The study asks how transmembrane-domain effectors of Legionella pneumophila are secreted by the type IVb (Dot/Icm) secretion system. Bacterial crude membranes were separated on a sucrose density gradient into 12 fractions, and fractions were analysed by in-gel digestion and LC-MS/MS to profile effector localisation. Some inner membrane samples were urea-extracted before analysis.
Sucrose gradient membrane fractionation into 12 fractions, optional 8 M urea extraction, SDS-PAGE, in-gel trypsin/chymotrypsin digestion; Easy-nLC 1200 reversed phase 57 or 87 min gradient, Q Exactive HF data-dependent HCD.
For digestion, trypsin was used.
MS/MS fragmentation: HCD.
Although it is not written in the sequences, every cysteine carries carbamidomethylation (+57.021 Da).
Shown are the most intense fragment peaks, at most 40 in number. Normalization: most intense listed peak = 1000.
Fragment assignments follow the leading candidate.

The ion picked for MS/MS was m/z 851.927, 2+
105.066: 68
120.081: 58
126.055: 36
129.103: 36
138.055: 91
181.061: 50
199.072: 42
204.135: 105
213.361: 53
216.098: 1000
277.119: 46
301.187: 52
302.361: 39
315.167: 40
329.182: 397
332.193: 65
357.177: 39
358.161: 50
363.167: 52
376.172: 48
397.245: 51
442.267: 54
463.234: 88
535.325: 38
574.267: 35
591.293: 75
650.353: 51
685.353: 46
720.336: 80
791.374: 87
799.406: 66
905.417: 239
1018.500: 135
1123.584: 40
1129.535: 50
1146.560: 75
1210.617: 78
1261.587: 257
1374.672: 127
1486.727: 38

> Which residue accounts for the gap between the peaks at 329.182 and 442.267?
Difference 113.085, in line with leucine or isoleucine (L/I) (residue mass 113.084).

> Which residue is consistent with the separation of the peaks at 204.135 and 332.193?
Gap 128.058: glutamine (Q), residue mass 128.059.

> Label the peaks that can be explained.
129.103 → y1-H2O+
199.072 → b2-NH3+
204.135 → y2+
216.098 → b2+
301.187 → a3+
315.167 → y3-NH3+
329.182 → b3+
332.193 → y3+
357.177 → IDQ internal
442.267 → b4+
463.234 → y4+
574.267 → y5-NH3+
591.293 → y5+
685.353 → b6+
720.336 → y6+
791.374 → y7+
905.417 → y8+
1018.500 → y9+
1129.535 → y10-NH3+
1146.560 → y10+
1261.587 → y11+
1374.672 → y12+

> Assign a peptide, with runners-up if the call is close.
{"TNIIDQINAEQMQGK": "very strong"}